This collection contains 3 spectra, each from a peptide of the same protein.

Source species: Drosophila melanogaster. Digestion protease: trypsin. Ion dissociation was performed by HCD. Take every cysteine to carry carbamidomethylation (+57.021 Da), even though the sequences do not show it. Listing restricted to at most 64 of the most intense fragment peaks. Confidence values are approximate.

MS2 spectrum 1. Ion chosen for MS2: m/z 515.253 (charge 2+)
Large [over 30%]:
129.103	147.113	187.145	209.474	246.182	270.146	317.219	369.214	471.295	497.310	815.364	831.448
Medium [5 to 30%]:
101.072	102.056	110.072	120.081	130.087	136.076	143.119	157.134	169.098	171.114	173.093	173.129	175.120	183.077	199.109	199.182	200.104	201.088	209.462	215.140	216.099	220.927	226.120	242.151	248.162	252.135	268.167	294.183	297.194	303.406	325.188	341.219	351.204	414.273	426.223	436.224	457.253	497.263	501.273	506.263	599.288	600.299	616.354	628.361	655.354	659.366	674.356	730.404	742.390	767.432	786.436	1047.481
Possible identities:
1) TISEYGMTK [almost certain]
Fragment annotation:
a2	187.15
y7	815.36
y1-H2O	129.10
y1	147.11
b2	215.14
imm Y	136.08
y1-NH3	130.09
y5	599.29
y4	436.22
y2	248.16
imm E	102.06

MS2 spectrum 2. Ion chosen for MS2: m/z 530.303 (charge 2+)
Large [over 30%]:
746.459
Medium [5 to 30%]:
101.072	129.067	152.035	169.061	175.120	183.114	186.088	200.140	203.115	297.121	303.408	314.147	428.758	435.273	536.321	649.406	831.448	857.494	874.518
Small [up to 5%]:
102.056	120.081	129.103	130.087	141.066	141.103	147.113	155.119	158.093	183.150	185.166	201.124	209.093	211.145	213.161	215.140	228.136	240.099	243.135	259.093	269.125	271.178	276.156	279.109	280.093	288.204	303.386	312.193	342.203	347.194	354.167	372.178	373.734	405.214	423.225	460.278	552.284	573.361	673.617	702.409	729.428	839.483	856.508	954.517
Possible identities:
1) GQQPLTFLR [almost certain]
Fragment annotation:
y6	746.46
b2	186.09
imm Q	101.07
y7	874.52
b2-NH3	169.06
y4	536.32
y7-NH3	857.49
y1	175.12
y5	649.41
y3	435.27
b3-NH3	297.12
b3	314.15
y7-H2O++	428.76
y2	288.20
y6-NH3	729.43
internal PL-CO	183.15
a2	158.09
imm F	120.08
y7-H2O	856.51
y2-NH3	271.18
internal LT	215.14
internal PL	211.15
y6++	373.73
internal PLT	312.19

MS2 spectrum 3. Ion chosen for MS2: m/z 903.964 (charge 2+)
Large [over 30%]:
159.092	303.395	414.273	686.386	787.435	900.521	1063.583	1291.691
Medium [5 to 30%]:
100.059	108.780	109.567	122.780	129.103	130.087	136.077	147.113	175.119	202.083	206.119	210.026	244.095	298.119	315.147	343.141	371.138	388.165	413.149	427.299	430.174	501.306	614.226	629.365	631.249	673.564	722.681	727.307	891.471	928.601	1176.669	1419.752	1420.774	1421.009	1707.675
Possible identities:
1) SNWQDIYLTGGASPGIK [almost certain]
Fragment annotation:
y11	1063.58
y4	414.27
imm W	159.09
y9	787.44
y10	900.52
y8	686.39
y13	1291.69
y5	501.31
internal WQD	430.17
b2	202.08
internal WQ	315.15
y14	1419.75
b5-NH3	614.23
b3	388.17
b6-NH3	727.31
imm Y	136.08
b5	631.25
y1-H2O	129.10
y7	629.37
y1	147.11
b3-NH3	371.14
y12	1176.67
internal QD	244.10
y1-NH3	130.09

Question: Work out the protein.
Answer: alanine transaminase (Alat, Q9VYD9).

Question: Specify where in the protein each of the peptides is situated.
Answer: GQQPLTFLR (155-163), SNWQDIYLTGGASPGIK (229-245), TISEYGMTK (275-283).

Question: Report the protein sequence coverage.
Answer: covered=35; length=575 residues; coverage=6%